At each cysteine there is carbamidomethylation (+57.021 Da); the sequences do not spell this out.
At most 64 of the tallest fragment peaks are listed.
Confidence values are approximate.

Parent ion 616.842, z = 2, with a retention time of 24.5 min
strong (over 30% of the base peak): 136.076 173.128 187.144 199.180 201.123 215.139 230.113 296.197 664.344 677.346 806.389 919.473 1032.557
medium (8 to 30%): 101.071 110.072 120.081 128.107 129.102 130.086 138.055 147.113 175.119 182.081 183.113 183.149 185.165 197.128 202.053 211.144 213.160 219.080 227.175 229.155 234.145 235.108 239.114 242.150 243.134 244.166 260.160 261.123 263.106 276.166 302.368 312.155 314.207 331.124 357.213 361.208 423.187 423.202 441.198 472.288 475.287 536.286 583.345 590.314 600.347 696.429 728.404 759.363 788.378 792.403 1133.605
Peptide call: VTILQ[Deamidated]SDQLSK (99%)
Matched intensity: 57% | Backbone bonds with an ion: 9 of 10 | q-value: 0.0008 | Source protein: Putative outer membrane lipoprotein (lpg1026, Q5ZWQ9) | Order not shown by the fragments: Q8-L9
Annotated peaks: {"y1": 147.113, "y2": 234.145, "y4": 475.287, "y5": 590.314, "y6": 677.346, "y7": 806.389, "y8": 919.473, "y9": 1032.557, "y10": 1133.605, "b2": 201.123, "b3": 314.207, "y1-H2O": 129.102, "y1-NH3": 130.086, "y7-H2O": 788.378, "b2-H2O": 183.113, "b3-H2O": 296.197, "a2": 173.128, "internal-TI-CO": 187.144, "internal-TI-H2O": 197.128, "internal-IL-CO": 199.180, "internal-TI": 215.139, "internal-IL": 227.175, "internal-QL": 242.150, "internal-LQ[Deamidated]": 243.134, "internal-SDQ": 331.124, "immonium Q": 101.071}

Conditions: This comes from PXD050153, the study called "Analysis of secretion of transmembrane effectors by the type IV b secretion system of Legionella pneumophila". The origin of the sample is Legionella pneumophila. Cleaved with trypsin. Which instrument and fragmentation? Q Exactive and HCD.